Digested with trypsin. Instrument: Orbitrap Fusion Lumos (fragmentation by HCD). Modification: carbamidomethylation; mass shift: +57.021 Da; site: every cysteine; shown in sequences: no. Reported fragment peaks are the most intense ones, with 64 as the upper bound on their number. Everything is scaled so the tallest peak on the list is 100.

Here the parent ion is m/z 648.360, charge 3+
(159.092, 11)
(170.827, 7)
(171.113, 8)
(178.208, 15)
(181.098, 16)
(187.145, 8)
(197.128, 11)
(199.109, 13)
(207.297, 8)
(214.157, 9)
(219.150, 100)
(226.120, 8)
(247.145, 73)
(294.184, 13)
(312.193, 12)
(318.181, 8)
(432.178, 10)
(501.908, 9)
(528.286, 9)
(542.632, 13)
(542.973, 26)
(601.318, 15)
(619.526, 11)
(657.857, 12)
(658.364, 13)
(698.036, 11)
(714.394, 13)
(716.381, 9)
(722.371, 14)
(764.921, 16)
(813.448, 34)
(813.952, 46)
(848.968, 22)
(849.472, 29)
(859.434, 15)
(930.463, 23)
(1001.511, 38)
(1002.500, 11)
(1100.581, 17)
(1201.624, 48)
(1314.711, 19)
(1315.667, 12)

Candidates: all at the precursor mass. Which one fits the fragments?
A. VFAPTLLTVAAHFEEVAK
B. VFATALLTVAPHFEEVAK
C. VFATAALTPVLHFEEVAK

Chosen: A (VFAPTLLTVAAHFEEVAK). Tally of matched b and y ions: 15 for A, 6 for B and 6 for C.

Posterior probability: 99%
Matched peaks: a2 (219.15) | b2 (247.15) | y11 (1201.62) | y15(2+) 13C (813.95) | y9 (1001.51) | y15(2+) (813.45) | y16(2+) 13C (849.47) | y8 (930.46) | y16(2+) (848.97) | y12 (1314.71) | y10 (1100.58) | PT-H2O internal (181.10) | y14(2+) (764.92) | y11(2+) (601.32) | y7 (859.43) | y6 (722.37) | y15(3+) (542.63) | PT internal (199.11) | y13(2+) (714.39) | PTL-H2O internal (294.18) | y12(2+) 13C (658.36) | PTL internal (312.19) | y12(2+) (657.86) | b3 (318.18) | VA internal (171.11)